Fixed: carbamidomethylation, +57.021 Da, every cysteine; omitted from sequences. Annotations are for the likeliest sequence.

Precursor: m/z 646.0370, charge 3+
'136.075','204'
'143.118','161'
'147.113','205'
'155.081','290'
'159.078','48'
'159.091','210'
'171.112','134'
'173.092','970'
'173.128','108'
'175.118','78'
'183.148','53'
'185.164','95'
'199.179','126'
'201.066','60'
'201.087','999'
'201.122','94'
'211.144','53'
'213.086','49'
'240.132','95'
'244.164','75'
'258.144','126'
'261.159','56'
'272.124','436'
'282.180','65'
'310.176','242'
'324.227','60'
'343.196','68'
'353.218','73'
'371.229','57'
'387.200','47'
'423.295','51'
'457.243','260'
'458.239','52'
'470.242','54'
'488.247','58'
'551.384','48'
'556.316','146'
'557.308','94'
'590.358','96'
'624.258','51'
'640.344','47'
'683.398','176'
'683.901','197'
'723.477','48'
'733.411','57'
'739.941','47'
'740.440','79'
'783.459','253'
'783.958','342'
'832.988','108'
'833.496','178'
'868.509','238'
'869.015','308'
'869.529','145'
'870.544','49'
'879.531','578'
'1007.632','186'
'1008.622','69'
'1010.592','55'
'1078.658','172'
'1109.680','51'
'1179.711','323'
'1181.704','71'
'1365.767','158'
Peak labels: 147.113 (y1+ +K); 310.176 (y2+ +Y); 457.243 (y3+ +F); 556.316 (y4+ +V); 879.531 (y7+ +PLI); 1007.632 (y8+ +K); 1078.658 (y9+ +A); 1179.711 (y10+ +T); 590.358 (y10++); 683.398 (y11++ +W); 739.941 (y12++ +L); 783.459 (y13++ +S); 832.988 (y14++ +V); 868.509 (y15++ +A); 201.087 (b2+ +AE); 272.124 (b3+ +A); 173.092 (a2+); 143.118 (internal-AV-CO); 171.112 (internal-AV); 173.128 (internal-SL-CO); 183.148 (internal-PL-CO); 201.122 (internal-SL); 211.144 (internal-PL); 240.132 (internal-AVS-H2O); 258.144 (internal-AVS); 324.227 (internal-PLI); 371.229 (internal-AVSL); 387.200 (internal-SLW); 423.295 (internal-PLIV); 488.247 (internal-SLWT); 136.075 (Imm-Y); 159.091 (Imm-W); 683.901 (y11++ iso1); 740.440 (y12++ iso1); 783.958 (y13++ iso1); 833.496 (y14++ iso1); 869.015 (y15++ iso1)
Suggested sequence: AEAVSLWTAKPLIVFYK (confidence 99%)
Calculated monoisotopic mass: 1935.0870 Da
Error: +1.1 ppm
Intensity explained: 79%
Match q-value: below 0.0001
Source protein: YugS (BATR1942_13485, A0ABN3ZC52)
Location: 131-147
Protein's organism: Bacillus atrophaeus
Order not fixed by the main ion series: A1-E2, P11-I13

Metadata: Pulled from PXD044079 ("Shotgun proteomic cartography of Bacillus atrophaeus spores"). The sample derives from Bacillus atrophaeus ATCC 9372. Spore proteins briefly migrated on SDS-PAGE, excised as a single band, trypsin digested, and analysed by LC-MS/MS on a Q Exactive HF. Peptides were produced with trypsin as the protease. Instrument for these spectra: Q Exactive HF.